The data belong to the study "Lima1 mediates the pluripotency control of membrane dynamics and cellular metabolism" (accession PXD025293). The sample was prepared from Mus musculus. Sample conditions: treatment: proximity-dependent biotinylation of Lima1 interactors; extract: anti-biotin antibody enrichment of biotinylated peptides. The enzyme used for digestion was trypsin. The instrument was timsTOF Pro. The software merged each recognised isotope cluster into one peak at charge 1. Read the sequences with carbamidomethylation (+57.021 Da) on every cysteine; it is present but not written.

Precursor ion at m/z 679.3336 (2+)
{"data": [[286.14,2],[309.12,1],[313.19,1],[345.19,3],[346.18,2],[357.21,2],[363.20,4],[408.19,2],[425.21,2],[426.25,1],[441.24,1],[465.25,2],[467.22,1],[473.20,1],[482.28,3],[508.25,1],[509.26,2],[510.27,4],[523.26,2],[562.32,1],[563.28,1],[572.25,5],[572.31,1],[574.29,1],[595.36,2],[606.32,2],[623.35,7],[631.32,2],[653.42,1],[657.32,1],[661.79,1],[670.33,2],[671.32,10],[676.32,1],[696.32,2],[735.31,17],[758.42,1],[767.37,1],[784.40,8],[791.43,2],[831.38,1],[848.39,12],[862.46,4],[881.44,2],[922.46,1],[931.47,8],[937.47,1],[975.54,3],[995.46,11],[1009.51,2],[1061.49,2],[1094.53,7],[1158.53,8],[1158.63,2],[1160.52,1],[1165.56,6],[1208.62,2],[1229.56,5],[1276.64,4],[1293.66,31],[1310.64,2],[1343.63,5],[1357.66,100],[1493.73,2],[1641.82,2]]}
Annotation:
y3 +YSR 425.21
y4 +M(+15.99) 572.25
y5 +Y 735.31
y6 +L 848.39
y7 +F 995.46
y8 +Y 1158.53
y9 +A 1229.56
b3 +KAY 363.20
b4 +F 510.27
b5 +L 623.35
y4-CH4SO 508.25
y5-CH4SO 671.32
y6-CH4SO 784.40
y7-CH4SO 931.47
y8-CH4SO 1094.53
y9-CH4SO 1165.56
b3-H2O 345.19
b3-NH3 346.18
a4 482.28
a5 595.36
prec-H2O²⁺ 670.33
prec 1357.66
Putative IDs:
1. KAYFLYM(+15.99)YSR (0.99)
Mods: oxidation on M7 | Molecular formula: C65H92N14O16S | Calculated monoisotopic mass: 1356.6536 Da | Mass error: -0.7 ppm | Explained intensity: 68% | Bond coverage: 7 of 9 | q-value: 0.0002 | Source protein: Cell division cycle protein 23 homolog (Cdc23, Q8BGZ4) | Residues: 113-122 | Protein's organism: Mus musculus | Precursor neutral mass: 1356.653 Da | Residues the ladder does not order: Y8-R10